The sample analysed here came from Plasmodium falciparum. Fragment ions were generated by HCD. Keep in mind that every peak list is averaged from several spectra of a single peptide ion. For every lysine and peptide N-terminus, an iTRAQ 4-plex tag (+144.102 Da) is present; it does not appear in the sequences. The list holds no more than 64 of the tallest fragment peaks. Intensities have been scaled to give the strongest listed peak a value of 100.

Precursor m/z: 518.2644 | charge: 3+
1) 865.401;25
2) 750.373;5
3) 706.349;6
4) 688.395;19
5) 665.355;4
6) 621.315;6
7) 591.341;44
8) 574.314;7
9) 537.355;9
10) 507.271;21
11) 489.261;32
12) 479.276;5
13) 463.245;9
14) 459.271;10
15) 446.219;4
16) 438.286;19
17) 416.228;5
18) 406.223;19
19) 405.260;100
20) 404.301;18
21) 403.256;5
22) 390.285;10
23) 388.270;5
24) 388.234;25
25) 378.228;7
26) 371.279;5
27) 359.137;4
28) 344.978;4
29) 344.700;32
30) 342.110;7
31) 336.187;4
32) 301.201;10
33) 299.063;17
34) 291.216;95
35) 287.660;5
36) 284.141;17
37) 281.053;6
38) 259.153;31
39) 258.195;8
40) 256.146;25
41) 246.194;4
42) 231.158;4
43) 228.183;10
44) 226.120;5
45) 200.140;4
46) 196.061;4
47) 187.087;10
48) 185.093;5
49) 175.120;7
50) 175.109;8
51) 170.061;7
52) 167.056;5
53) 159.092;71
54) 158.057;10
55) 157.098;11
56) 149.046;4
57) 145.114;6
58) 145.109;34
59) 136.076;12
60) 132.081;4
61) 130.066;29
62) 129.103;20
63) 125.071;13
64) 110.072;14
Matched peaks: y(1)+ +K at 291.216 | y(2)+ +N at 405.260 | y(3)+ +W at 591.341 | y(4)+ +P at 688.395 | y(4)++ at 344.700 | b(1)+ +N at 259.153 | b(2)+ +F at 406.223 | b(3)+ +T at 507.271 | b(5)+ +WG at 750.373 | b(6)+ +D at 865.401 | y(2)-NH3+ at 388.234 | y(3)-NH3+ at 574.314 | y(3)-NH3++ at 287.660 | y(4)-NH3++ at 336.187 | b(3)-H2O+ at 489.261 | a(1)+ at 231.158 | a(2)+ at 378.228 | a(3)+ at 479.276 | int. PW-CO at 256.146 | int. PW at 284.141 | int. WGD at 359.137 | imm. W at 159.092 | intact tag at 145.109
Shortlist:
  NFTWGDPWNK (high, 99%)
Explained intensity: 64%
Bonds covered: 8 of 9
Protein: Dipeptidyl aminopeptidase 1 (DPAP1, Q8IIJ9)
Position in protein: 373-382
Organism: Plasmodium falciparum
Order taken from the database: W4-G5